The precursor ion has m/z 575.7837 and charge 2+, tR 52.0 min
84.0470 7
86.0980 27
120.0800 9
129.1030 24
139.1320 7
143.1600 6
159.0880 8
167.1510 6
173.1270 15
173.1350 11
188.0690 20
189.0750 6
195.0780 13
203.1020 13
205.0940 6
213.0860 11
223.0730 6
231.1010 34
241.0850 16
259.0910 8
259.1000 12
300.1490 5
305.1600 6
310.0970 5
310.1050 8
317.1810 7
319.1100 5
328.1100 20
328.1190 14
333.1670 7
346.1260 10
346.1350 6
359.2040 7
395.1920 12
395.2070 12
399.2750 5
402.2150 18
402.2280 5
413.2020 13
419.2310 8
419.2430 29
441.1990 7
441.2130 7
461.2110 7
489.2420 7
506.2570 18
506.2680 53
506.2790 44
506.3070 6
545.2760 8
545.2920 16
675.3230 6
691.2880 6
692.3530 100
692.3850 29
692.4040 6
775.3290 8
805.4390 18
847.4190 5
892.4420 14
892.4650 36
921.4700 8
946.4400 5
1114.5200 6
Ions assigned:
imm L/I 86.0980
imm F 120.0800
a2 231.1010
b2-H2O 241.0850
b2 259.0910
y2-NH3 305.1600
b3-H2O 328.1100
b3 346.1260
y3-NH3 402.2150
y3 419.2430
b4-H2O 441.1990
y4-NH3 489.2420
y4 506.2680
y5-NH3 675.3230
y5 692.3530
y6 805.4390
y7 892.4650
Proposed sequence: EESIWSPRF (secure, 99%)
Chemical formula: C53H75N13O16
Monoisotopic mass: 1149.5455 Da
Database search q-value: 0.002
From protein: DNA replication ATP-dependent helicase/nuclease DNA2 (DNA2, P51530)
Residues: 262-270
Organism: Homo sapiens
Observed mass: 1149.553 Da

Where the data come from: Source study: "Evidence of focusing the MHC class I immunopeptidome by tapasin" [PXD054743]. Sampled organism(s): Homo sapiens. Recorded for this sample: strain: LCL 721.220; material: B-lymphoblast cell line; genotype: HLA-B*44:02 with tapasin; extract: MHC class I immunoaffinity purified peptides, acid eluted; fraction: 5. Prep note: protease digestion skipped. Tandem mass spectra were obtained on TripleTOF 5600.